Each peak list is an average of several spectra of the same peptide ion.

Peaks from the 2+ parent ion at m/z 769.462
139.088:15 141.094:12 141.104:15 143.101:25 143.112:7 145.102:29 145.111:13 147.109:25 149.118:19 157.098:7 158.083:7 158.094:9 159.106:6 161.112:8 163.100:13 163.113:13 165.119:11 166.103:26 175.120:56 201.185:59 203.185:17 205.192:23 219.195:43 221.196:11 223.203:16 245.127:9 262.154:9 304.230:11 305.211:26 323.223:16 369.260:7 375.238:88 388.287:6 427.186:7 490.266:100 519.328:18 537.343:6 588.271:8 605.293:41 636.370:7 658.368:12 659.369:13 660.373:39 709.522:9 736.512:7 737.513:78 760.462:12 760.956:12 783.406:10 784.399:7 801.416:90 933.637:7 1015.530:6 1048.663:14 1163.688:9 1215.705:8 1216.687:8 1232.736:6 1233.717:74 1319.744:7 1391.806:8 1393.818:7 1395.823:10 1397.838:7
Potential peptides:
1. [+304.2054]-K[+304.2054]PVN[+0.9840]DLSR (99%)
Calculated mass: 1536.9085 Da | Cleavages seen: 6 of 7 | Residues the ladder does not order: P2-V3
What each peak is: 490.266 is y4 | 801.416 is y7 | 375.238 is y3 | 737.513 is b1 | 175.120 is y1 | 605.293 is y5 | 305.211 is cleaved tag | 1048.663 is b4 | 760.956 is precursor-17^2+ | 760.462 is precursor-18^2+ | 783.406 is y7-18 | 709.522 is a1 | 1163.688 is b5 | 262.154 is y2 | 245.127 is y2-17 | 158.094 is y1-17 | 588.271 is y5-17 | 427.186 is internal-PVN[+0.9840]D | 784.399 is y7-17 | 933.637 is b3

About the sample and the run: Species: Escherichia coli. These are HCD spectra.